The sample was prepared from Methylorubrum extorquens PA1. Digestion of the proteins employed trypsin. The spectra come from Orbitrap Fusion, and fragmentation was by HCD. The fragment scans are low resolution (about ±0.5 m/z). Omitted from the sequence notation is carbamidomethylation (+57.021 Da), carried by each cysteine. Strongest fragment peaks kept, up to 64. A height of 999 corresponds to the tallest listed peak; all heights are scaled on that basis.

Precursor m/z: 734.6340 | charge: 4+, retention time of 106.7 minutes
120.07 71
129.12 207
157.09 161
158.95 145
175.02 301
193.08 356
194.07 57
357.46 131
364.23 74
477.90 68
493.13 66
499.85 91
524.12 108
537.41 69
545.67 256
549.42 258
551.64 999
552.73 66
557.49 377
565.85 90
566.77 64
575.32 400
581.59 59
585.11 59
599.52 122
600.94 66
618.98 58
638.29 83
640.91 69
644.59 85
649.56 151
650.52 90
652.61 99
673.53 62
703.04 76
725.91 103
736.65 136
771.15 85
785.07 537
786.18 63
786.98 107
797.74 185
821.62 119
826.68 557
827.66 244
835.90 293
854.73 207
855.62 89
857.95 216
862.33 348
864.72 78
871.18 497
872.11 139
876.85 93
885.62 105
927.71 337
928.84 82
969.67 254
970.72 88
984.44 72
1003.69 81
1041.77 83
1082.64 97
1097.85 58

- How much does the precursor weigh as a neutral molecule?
  Neutral mass: 2934.507 Da; formula: (m/z − 1.00728) × 4.

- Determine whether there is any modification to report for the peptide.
  Modifications to report: none.

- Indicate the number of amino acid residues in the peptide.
  28 residues long.

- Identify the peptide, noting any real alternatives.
  KIDGMKPIDVVTGDVTALLDGFRETASS - almost certain, 99%

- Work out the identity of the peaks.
  193.08 y2, 357.46 b3, 545.67 b5, 549.42 b10++, 649.56 b12++, 673.53 b6, 785.07 b15++, 797.74 y7, 826.68 b16-H2O++, 835.90 b16++, 854.73 y8, 855.62 y8 M+1, 862.33 b17-H2O++ or y17-NH3++, 927.71 b18++, 969.67 y9, 970.72 y9 M+1, 984.44 b19++, 1041.77 b20++, 1082.64 y10, 1097.85 b10

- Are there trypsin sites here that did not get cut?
  2 left uncut: after K1 and R23.

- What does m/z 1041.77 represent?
  m/z 1041.77 is b20++: the first 20 residues (KIDGMKPIDVVTGDVTALLD), charge 2+.

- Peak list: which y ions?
  y2, y7, y8, y9 and y10.

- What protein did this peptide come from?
  Adenylate kinase (adk, A9W4R9), residues 173 to 200.